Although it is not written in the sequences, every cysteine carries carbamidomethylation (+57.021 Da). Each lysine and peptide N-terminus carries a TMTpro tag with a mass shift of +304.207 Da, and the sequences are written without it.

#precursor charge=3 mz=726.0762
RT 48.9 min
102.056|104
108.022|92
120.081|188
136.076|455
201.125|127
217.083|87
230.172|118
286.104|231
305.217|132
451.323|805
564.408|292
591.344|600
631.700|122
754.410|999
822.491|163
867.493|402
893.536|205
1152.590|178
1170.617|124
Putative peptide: ASQYLSESIAEEIK
Conf.: 99%
Modifications: only the fixed ones
Molecular formula: C84[13C]14H160N18[15N]4O32
Calculated mass: 2175.1920 Da
Precursor mass error: +6.8 ppm
Backbone bonds with an ion: 8 of 13
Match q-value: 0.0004
Protein match: Ankyrin repeat domain-containing protein SOWAHC (Sowahc, Q8C0J6)
Species: Mus musculus
Interpreted peaks:
  102.056 imm E
  136.076 imm Y
  201.125 internal LS
  217.083 internal SE
  305.217 whole tag
  451.323 y1
  564.408 y2
  591.344 b3
  754.410 b4
  822.491 y4
  867.493 b5
  893.536 y5
  1152.590 b8-H2O
  1170.617 b8

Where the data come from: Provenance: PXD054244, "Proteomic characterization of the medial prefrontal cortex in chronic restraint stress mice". organism=Mus musculus. Experimental condition: material: medial prefrontal cortex. The protease here was trypsin. Instrument for these spectra: Orbitrap Fusion Lumos.